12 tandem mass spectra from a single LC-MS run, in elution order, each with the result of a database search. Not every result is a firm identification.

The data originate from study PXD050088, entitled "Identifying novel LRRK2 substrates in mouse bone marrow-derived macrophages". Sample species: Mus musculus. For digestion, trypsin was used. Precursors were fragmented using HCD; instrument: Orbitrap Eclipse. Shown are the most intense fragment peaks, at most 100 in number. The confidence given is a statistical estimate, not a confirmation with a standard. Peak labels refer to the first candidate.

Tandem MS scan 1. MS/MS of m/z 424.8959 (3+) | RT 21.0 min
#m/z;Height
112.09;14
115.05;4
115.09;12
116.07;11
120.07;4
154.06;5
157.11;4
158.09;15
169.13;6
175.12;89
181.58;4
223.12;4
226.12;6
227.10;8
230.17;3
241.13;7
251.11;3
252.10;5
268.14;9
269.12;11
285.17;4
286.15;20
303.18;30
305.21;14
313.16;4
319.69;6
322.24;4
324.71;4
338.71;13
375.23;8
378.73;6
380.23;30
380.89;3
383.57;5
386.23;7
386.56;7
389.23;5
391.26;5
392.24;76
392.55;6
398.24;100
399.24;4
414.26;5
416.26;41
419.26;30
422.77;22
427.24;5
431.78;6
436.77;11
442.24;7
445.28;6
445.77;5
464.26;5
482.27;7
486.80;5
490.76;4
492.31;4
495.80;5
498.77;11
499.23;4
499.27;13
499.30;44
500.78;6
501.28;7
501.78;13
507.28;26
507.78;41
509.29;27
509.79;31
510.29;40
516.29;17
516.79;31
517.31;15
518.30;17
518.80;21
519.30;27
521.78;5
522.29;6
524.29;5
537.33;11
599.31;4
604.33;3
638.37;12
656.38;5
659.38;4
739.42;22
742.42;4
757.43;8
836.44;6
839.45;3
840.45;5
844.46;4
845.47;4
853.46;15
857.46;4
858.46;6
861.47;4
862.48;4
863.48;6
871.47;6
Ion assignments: y1 175.12, prec-H3PO4^3 392.24, y4-H3PO4 499.30, y3 416.26, y2 303.18, b4-H3PO4^2 380.23, b1 419.26, y2-NH3 286.15, y1-NH3 158.09, R-NH3 immonium 112.09, cleaved tag 305.21, b3^2 338.71, b5-H3PO4^2 436.77, y6-H3PO4^2 378.73, a1 391.26, y3-NH3 399.24, a2 492.31, b3-NH3 659.38, y1-H2O 157.11, y2-H2O 285.17
Shortlist: {"[+304.2071]-NTRT[+79.9663]IQR": 0.75, "[+304.2071]-NT[+79.9663]RTIQR": 0.20}
Protein's organism: Mus musculus
Neutral mass: 1271.666 Da

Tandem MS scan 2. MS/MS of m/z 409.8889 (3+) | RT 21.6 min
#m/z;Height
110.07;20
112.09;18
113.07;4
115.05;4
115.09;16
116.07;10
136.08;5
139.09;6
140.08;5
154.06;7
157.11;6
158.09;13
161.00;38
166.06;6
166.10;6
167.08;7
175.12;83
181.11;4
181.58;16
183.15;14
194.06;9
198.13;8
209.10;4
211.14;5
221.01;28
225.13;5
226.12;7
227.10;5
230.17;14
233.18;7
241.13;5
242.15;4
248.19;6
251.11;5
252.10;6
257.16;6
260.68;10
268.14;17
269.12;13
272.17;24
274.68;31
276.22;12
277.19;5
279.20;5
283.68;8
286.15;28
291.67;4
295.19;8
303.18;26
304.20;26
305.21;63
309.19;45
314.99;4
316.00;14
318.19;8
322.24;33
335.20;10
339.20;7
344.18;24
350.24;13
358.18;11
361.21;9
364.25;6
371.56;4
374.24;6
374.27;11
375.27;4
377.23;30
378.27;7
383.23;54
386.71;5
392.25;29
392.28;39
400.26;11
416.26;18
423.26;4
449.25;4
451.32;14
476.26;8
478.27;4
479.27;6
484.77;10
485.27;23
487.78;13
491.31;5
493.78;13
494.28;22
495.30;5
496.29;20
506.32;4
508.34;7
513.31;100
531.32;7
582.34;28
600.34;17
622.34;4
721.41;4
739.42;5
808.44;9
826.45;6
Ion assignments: y4 513.31, y1 175.12, cleaved tag 305.21, b3-H3PO4^2 309.19, b2^2 274.68, prec-H3PO4^3 377.23, b1 392.25, y2-NH3 286.15, y5-H3PO4 582.34, y2 303.18, y4-NH3 496.29, R-NH3 immonium 112.09, y3 416.26, y1-NH3 158.09, b3^2 358.18, b2-NH3 531.32, int. PIQ 339.20, y4^2 257.16, a1 364.25, y1-H2O 157.11, y4-H2O 495.30, y5-H3PO4^2 291.67
Shortlist: {"[+304.2071]-SRS[+79.9663]PIQR": 0.90, "[+304.2071]-SRS[+79.9663]PLQR": 0.10}
Modified residues: a TMTpro tag on the N-terminus and phosphorylation on S3
Monoisotopic mass: 1226.6457 Da
Backbone bonds with an ion: 6 of 6
Neutral mass: 1226.645 Da

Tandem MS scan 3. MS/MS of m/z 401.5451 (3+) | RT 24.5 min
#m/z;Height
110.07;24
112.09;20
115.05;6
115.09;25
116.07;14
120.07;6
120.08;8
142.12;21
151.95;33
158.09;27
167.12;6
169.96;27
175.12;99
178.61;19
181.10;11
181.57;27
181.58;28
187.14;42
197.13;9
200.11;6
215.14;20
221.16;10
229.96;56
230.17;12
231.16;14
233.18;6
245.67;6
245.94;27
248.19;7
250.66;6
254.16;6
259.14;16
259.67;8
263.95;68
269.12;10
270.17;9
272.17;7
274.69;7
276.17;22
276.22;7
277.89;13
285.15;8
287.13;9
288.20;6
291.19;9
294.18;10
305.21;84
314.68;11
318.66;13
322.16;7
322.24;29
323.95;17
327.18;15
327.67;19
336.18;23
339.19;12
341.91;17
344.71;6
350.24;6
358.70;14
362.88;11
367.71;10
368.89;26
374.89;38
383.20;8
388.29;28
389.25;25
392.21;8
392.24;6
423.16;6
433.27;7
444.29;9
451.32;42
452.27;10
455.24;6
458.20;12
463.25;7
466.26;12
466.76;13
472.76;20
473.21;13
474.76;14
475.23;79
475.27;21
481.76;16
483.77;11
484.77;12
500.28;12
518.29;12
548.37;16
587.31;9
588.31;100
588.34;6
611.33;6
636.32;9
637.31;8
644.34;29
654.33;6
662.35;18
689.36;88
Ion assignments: y1 175.12, cleaved tag 305.21, y6-H3PO4 644.34, y1-NH3 158.09, prec-H3PO4^3 368.89, y3 389.25, y2 276.17, R-NH3 immonium 112.09, y2-NH3 259.14, b4-H3PO4^2 358.70, b1^2 231.16, y4 518.29, y4-H2O 500.28, b3-H3PO4^2 294.18, y5-H3PO4 587.31, b2^2 259.67
Shortlist: {"[+304.2071]-RGS[+79.9663]ELTR": 0.99}
Modified residues: a TMTpro tag on the N-terminus and phosphorylation on S3
Monoisotopic mass: 1201.6141 Da
Backbone bonds with an ion: 6 of 6
Protein's organism: Mus musculus
Neutral mass: 1201.613 Da

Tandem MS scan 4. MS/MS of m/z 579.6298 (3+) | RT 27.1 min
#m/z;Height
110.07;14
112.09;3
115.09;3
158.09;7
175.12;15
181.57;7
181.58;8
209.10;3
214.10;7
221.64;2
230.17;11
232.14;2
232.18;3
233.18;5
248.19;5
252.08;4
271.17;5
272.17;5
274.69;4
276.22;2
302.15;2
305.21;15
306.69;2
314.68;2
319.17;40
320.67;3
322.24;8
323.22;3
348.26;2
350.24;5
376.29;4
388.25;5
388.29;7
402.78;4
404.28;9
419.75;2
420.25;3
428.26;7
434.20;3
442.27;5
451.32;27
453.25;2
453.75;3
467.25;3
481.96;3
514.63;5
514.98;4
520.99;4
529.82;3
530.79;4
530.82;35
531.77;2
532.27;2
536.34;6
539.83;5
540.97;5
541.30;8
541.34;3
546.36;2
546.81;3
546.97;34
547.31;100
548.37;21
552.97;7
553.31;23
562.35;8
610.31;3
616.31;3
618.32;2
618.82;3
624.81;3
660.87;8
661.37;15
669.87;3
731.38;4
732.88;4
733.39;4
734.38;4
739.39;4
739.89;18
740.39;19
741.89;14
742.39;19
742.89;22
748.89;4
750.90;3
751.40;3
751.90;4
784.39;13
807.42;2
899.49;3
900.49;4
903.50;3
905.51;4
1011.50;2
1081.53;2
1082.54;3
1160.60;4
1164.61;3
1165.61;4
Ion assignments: y3 319.17, prec-H3PO4^3 546.97, y1 175.12, cleaved tag 305.21, H immonium 110.07, y8-H3PO4 784.39, b1 404.28, b10-H3PO4^2 660.87, b5^2 428.26, y1-NH3 158.09, b2^2 271.17, a1 376.29, R-NH3 immonium 112.09, b2 541.34, b8-H3PO4^2 546.81, y6-H3PO4 616.31, y4 434.20, y12-H3PO4^2 13C 618.82, y12-H3PO4^2 618.32, b3^2 306.69, y3-NH3 302.15, y2 232.14, b5-NH3^2 419.75
Shortlist: {"[+304.2071]-VHASRPAS[+79.9663]LDSGR": 0.99}
Modified residues: a TMTpro tag on the N-terminus and phosphorylation on S8
Monoisotopic mass: 1735.8691 Da
Backbone bonds with an ion: 8 of 12
Protein's organism: Mus musculus
Neutral mass: 1735.868 Da

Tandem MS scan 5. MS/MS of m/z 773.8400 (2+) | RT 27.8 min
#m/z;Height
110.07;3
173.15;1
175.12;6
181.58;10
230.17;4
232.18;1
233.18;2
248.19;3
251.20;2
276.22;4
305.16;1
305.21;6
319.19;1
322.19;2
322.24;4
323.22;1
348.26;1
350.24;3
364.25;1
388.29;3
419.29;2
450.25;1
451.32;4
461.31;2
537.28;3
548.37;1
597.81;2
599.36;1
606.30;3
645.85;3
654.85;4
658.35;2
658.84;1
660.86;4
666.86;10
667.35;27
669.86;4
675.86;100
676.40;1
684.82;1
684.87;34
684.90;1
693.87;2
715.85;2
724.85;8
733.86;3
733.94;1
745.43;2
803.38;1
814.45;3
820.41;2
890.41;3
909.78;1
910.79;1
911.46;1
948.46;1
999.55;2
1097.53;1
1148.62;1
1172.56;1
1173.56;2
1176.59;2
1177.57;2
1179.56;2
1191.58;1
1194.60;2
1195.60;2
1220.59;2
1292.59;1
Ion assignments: prec-H3PO4^2 724.85, cleaved tag 305.21, y1 175.12, y4 537.28, y5-H3PO4 606.30, b1 461.31, b4-H3PO4 745.43, y2 322.19, y3 450.25, b3 676.40, y2-NH3 305.16
Shortlist: {"[+304.2071]-RSQS[+79.9663]S[+79.9663]SQFR": 0.80, "[+304.2071]-RS[+79.9663]QSS[+79.9663]SQFR": 0.05, "none of these": 0.15}
Protein's organism: Mus musculus
Neutral mass: 1545.665 Da

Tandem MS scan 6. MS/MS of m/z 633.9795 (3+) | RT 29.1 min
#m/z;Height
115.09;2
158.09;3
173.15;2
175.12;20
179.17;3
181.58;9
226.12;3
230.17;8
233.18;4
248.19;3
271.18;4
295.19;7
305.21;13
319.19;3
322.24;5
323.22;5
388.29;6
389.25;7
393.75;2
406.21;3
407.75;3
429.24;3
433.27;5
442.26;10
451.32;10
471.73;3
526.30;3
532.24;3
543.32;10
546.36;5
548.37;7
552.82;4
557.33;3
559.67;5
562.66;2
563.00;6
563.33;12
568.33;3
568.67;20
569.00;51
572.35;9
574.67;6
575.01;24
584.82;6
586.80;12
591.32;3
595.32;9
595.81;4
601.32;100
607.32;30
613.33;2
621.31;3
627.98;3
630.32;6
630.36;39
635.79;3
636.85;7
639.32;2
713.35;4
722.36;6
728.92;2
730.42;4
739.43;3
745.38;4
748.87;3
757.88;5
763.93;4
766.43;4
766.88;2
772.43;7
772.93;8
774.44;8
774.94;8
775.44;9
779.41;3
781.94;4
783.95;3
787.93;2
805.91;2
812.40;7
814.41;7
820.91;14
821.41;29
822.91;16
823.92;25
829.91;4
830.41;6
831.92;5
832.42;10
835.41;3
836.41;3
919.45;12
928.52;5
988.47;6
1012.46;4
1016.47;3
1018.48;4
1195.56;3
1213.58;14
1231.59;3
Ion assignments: prec-H3PO4^3 601.32, y6 630.36, y1 175.12, y12-H3PO4 1213.58, cleaved tag 305.21, b8-H3PO4^2 586.80, y9 919.45, b5-H3PO4^2 442.26, y5 543.32, y8 832.42, b2-NH3 572.35, y8-H2O 814.41, b2^2 295.19, b11-H3PO4^2 722.36, b9-H3PO4^2 630.32, y10-H3PO4 988.47, b12-H3PO4^2 757.88, b1 433.27, y2-NH3 271.18, y7 745.38, prec-H2O^3 627.98, y1-NH3 158.09, y5-NH3 526.30, b4^2 407.75, b8^2 635.79, y4-NH3 429.24, y6-NH3 613.33
Shortlist: {"[+304.2071]-QRPQS[+79.9663]SSDSPSALR": 0.98}
Modified residues: a TMTpro tag on the N-terminus and phosphorylation on S5
Monoisotopic mass: 1898.9172 Da
Backbone bonds with an ion: 9 of 13
Protein's organism: Mus musculus
Neutral mass: 1898.917 Da

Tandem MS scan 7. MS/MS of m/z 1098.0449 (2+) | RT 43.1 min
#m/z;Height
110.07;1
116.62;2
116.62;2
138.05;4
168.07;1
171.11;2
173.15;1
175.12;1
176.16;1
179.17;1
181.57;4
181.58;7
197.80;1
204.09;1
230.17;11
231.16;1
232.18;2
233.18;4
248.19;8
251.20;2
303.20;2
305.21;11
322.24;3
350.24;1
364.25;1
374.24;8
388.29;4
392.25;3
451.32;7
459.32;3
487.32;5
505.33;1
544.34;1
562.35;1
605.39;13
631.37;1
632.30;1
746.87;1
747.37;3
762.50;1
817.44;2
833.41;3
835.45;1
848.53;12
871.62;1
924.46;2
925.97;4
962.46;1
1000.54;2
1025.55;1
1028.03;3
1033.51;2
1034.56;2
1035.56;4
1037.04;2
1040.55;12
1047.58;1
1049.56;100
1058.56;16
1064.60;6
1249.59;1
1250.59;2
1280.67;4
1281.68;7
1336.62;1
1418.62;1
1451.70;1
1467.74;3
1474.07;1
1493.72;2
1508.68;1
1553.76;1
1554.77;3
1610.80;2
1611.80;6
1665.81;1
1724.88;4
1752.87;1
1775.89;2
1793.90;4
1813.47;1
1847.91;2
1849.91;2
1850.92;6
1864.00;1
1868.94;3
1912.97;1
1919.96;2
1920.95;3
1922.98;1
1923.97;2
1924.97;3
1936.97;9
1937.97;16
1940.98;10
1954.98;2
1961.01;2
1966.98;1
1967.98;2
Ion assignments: y3 605.39, y5 848.53, cleaved tag 305.21, y9 13C 1281.68, y1 451.32, y7 1064.60, b2-H2O 487.32, y9 1280.67, b1 392.25, b6-H3PO4 817.44, b8-H3PO4 1033.51, b12-H3PO4^2 746.87, b4-H3PO4 631.37, b11-H3PO4 1336.62, y7-NH3 1047.58, b2 505.33, b10-H3PO4 1249.59, b3-H2O 544.34, a1 364.25, b3 562.35
Shortlist: {"[+304.2071]-SLGS[+79.9663]GESESESRPGK[+304.2071]": 0.50, "[+304.2071]-S[+79.9663]LGSGESESESRPGK[+304.2071]": 0.45}
Protein's organism: Mus musculus
Neutral mass: 2194.075 Da

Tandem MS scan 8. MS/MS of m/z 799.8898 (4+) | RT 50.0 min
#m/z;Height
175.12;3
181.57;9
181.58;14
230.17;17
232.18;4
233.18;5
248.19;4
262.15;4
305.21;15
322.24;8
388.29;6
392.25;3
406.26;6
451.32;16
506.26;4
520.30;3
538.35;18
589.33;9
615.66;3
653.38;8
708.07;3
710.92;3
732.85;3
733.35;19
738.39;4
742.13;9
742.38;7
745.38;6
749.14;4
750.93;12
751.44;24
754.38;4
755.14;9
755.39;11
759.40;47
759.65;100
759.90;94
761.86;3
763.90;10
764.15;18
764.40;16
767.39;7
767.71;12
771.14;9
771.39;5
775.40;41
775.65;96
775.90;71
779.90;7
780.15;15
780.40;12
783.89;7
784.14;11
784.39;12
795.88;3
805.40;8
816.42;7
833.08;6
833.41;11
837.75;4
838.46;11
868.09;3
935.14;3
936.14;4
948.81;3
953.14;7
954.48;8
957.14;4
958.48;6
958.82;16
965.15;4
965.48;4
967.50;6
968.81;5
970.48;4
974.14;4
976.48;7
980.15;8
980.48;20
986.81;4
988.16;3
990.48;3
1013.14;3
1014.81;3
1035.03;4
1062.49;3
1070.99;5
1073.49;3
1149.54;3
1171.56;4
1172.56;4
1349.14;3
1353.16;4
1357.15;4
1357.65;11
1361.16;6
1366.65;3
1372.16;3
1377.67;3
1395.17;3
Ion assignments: prec-H3PO4^4 13C 775.65, prec-H3PO4^4 13C2 775.90, prec-H3PO4^4 775.40, y2 538.35, y1 451.32, cleaved tag 305.21, prec-CH4SO^4 13C2 784.39, prec-CH4SO^4 13C 784.14, y5 838.46, b3-H3PO4 589.33, y3 653.38, prec-CH4SO^4 783.89, y6 967.50, b1 406.26, b11-H3PO4^2 745.38, b2 520.30
Shortlist: {"[+304.2071]-TNS[+79.9663]SEQERTGLPREM[+15.9949]LEGQDSK[+304.2071]": 0.65, "[+304.2071]-TNSS[+79.9663]EQERTGLPREM[+15.9949]LEGQDSK[+304.2071]": 0.20}
Protein's organism: Mus musculus
Neutral mass: 3195.530 Da

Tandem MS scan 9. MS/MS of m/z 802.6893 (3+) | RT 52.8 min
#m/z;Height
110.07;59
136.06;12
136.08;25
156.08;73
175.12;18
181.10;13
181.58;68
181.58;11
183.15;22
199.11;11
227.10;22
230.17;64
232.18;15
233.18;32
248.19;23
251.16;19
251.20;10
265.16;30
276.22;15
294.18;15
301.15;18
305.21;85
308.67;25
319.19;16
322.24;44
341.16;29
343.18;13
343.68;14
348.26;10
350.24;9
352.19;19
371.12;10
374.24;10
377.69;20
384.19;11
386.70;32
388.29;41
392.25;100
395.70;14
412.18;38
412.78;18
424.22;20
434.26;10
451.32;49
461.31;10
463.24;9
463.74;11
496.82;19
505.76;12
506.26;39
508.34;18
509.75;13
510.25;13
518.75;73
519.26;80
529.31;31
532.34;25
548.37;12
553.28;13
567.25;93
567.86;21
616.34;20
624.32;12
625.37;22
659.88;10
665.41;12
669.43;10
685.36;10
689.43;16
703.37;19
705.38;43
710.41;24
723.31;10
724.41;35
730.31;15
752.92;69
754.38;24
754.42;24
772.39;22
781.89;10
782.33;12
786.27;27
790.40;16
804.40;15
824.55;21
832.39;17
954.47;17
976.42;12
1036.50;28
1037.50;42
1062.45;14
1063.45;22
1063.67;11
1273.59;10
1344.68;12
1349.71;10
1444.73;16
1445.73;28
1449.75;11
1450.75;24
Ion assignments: b1 392.25, y5 567.25, cleaved tag 305.21, b7-H3PO4^2 13C 519.26, y1 156.08, b7-H3PO4^2 518.75, H immonium 110.07, int. PEGQ 412.18, b5-H2O^2 386.70, b2 529.31, b2^2 265.16, y3 341.16, b7-H3PO4 1036.50, Y immonium 136.08, b3^2 308.67, b5-H2O 772.39, b3 616.34, b4 703.37, b4^2 352.19, b5 790.40, y6 730.31, y10 1062.45, b5^2 395.70, b4-H2O^2 343.18, b4-H2O 685.36
Shortlist: {"[+304.2071]-SHSSSYT[+79.9663]PLSGSTYPEGQH": 0.95}
Modified residues: a TMTpro tag on the N-terminus and phosphorylation on T7
Monoisotopic mass: 2405.0497 Da
Backbone bonds with an ion: 10 of 18
Protein's organism: Mus musculus
Neutral mass: 2405.046 Da

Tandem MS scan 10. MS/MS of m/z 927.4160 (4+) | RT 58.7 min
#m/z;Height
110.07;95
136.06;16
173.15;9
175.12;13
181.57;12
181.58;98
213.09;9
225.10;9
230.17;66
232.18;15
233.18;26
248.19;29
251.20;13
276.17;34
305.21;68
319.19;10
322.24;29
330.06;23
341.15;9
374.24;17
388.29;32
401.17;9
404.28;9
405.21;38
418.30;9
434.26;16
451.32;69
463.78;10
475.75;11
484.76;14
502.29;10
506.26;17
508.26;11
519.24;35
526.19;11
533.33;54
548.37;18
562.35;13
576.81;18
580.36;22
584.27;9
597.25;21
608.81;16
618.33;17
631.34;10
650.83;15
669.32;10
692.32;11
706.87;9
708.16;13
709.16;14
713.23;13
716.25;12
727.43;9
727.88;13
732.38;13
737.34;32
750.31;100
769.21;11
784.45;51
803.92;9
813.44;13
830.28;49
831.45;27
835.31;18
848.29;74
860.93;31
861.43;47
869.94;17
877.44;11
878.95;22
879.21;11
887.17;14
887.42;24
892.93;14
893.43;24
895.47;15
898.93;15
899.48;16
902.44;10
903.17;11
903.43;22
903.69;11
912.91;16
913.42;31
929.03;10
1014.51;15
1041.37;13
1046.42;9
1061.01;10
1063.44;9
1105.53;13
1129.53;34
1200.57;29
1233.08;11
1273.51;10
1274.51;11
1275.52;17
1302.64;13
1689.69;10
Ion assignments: H immonium 110.07, y1 451.32, cleaved tag 305.21, b2 533.33, y4 784.45, y7 1129.53, y14^2 13C 913.42, y8 1200.57, b12-H3PO4^2 13C 893.43, y2 580.36, y14^2 912.91, y5 899.48, b7^2 608.81, y6 1014.51, b12-H3PO4^2 892.93, y2-H2O 562.35, y9^2 669.32, b1 418.30, int. DPST 401.17, b9-H3PO4^2 706.87, y3 727.43
Shortlist: {"[+304.2071]-LDHQRM[+15.9949]DT[+79.9663]IQEDPSTDSHADDDGFEK[+304.2071]": 0.99}
Modified residues: a TMTpro tag on the N-terminus, oxidation on M6, phosphorylation on T8 and a TMTpro tag on K26
Monoisotopic mass: 3705.6387 Da
Backbone bonds with an ion: 13 of 25
Protein's organism: Mus musculus
Neutral mass: 3705.635 Da

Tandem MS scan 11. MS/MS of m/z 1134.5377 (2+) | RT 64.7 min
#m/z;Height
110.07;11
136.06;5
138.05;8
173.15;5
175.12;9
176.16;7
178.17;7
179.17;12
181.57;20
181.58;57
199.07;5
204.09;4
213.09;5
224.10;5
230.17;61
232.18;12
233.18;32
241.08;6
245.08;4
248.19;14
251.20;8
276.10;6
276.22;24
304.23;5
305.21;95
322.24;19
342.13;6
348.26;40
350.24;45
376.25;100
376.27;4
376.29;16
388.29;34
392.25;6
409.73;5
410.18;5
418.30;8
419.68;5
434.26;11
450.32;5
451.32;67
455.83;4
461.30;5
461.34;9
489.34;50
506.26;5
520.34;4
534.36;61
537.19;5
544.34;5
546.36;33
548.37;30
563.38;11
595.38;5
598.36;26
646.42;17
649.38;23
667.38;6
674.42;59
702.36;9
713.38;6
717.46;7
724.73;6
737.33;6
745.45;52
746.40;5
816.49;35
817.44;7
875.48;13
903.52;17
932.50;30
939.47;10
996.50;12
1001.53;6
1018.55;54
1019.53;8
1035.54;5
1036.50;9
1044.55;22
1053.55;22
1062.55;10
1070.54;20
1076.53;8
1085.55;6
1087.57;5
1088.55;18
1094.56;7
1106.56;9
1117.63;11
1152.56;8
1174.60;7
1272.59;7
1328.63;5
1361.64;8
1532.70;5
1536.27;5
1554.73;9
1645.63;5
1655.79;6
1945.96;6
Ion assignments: b1 376.25, cleaved tag 305.21, y1 451.32, y2-CH4SO 534.36, b4 674.42, b8 1018.55, b5 745.45, b2 489.34, a1 348.26, b6 816.49, b3 546.36, y6-CH4SO 932.50, y2 598.36, y3-CH4SO 649.38, b9-NH3 1088.55, b7 903.52, a4 646.42, y5-CH4SO 875.48, y6 996.50, y5 939.47, a2 461.34, y8-H3PO4 1152.56, a5 717.46, b10-H3PO4 1174.60, int. PED 342.13, b8-NH3 1001.53, prec-H3PO4^2 1085.55, y3 713.38, b9-H2O 1087.57
Shortlist: {"[+304.2071]-ALGQAASDSS[+79.9663]GPEDM[+15.9949]K[+304.2071]": 0.50, "[+304.2071]-ALGQAASDS[+79.9663]SGPEDM[+15.9949]K[+304.2071]": 0.45}
Protein's organism: Mus musculus
Neutral mass: 2267.061 Da

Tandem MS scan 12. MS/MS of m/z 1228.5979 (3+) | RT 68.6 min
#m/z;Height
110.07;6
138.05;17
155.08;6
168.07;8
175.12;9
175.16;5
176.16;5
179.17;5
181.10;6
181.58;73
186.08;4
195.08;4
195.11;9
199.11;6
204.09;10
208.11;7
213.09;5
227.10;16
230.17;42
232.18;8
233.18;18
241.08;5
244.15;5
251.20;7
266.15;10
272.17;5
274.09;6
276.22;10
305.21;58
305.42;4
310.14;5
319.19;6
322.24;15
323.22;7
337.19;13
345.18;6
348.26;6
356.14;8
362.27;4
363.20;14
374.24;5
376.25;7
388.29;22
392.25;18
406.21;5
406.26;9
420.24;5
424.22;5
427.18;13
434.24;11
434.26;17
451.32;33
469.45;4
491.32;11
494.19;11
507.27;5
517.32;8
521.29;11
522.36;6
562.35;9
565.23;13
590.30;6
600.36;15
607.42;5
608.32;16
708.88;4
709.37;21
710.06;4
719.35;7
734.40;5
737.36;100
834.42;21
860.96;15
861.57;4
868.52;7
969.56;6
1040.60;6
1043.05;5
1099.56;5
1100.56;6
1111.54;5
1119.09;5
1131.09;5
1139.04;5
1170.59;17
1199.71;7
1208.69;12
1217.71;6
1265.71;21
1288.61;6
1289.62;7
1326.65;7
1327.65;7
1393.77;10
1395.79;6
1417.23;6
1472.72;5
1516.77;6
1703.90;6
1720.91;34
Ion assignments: b4 737.36, cleaved tag 305.21, y14 1720.91, y1 451.32, y10 1265.71, a4 709.37, b5 834.42, b9 1170.59, b1 434.26, b3 608.32, y14^2 860.96, int. PPPA 363.20, int. PPAA 337.19, int. PEEA 427.18, y9 1208.69, b2 521.29, int. PPPAA 434.24, int. PPA 266.15, y11 1393.77, a1 406.26, int. PEE 356.14, b4-H2O 719.35, y5 868.52, b11-H3PO4 13C 1327.65, b11-H3PO4 1326.65, y14-NH3 1703.90, b3-H2O 590.30, y6 969.56, y7 1040.60, b8 1099.56, y2 607.42, int. PPAAS 424.22
Shortlist: {"[+304.2071]-ESSEPPPAASS[+79.9663]PEEALPTEQGPAATSSSRK[+304.2071]": 0.80, "[+304.2071]-ESSEPPPAAS[+79.9663]SPEEALPTEQGPAATSSSRK[+304.2071]": 0.20}
Protein's organism: Mus musculus
Neutral mass: 3682.772 Da